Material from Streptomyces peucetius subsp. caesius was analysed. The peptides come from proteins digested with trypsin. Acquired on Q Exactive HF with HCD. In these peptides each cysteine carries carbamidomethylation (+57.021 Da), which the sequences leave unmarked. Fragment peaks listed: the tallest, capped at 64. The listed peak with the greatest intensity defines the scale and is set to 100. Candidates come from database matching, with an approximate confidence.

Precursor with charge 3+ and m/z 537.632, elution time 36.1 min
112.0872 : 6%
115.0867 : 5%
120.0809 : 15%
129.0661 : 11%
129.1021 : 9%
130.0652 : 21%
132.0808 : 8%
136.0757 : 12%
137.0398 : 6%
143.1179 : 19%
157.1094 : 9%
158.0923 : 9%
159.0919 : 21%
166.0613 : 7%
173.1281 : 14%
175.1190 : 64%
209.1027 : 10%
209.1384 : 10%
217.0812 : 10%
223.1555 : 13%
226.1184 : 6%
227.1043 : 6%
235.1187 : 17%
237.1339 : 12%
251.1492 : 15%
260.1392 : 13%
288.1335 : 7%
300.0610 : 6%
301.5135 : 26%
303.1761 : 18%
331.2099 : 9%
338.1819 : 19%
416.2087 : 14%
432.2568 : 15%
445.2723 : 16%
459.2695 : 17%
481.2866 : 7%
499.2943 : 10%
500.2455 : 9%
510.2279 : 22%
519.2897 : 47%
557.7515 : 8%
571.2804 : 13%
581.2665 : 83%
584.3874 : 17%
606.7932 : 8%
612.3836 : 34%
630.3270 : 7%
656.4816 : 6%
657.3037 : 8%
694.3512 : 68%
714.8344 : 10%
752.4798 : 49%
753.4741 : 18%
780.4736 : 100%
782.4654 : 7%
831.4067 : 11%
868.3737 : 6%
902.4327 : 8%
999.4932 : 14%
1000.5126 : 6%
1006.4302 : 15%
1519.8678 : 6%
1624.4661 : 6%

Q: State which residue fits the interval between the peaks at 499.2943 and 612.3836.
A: The interval measures 113.0893 and matches leucine or isoleucine (L/I), residue mass 113.0841.

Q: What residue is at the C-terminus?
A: That is arginine (R).

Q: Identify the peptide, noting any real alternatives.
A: RQLTIPAHLAYGDR
Estimated confidence: near certain, 99%

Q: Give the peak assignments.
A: b7 (780.4736); y5 (581.2665); y6 (694.3512); y1 (175.1190); a7 (752.4798); b5 (612.3836); y4 (510.2279); a5 (584.3874); b8(2+) (459.2695); int(HL) (251.1492); y9 (999.4932); y7(2+) (416.2087); int(HL-CO) (223.1555); immonium Y (136.0757); y7 (831.4067); b4 (499.2943); int(AH) (209.1027); y1-NH3 (158.0923); y1-H2O (157.1094); y9(2+) (500.2455); y8 (902.4327); b4-H2O (481.2866); immonium R-NH3 (112.0872)

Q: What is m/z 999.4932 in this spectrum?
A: It is y9 at m/z 999.4932: the last 9 residues (PAHLAYGDR), charge 1+.

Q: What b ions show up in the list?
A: b4, b5, b7 and b8.

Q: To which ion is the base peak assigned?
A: The ion at m/z 780.4736 is b7, corresponding to the first 7 residues (RQLTIPA), charge 1+.

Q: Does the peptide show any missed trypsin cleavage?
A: Number missed: 1, directly after R1.